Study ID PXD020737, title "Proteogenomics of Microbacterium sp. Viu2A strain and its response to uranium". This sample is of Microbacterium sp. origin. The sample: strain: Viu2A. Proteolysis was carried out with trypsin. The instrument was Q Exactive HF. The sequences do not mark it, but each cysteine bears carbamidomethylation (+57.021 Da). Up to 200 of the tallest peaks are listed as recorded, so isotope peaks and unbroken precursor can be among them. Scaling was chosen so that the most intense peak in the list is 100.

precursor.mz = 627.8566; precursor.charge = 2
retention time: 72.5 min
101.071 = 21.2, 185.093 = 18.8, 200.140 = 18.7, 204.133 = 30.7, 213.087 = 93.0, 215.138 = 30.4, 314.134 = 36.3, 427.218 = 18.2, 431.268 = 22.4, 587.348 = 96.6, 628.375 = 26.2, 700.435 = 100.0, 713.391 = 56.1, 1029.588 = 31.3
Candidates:
#1 GAPDTIIGVNIGK (0.90)
Mods: none | Precursor error: +0.6 ppm | Observed mass: 1253.699 Da
Peaks accounted for: 204.13 y2 +GK, 587.35 y6, 700.44 y7 +I, 1029.59 y10 +DTI, 101.07 a2, 185.09 int PD-CO, 213.09 int PD, 215.14 int TI, 314.13 int PDT, 427.22 int PDTI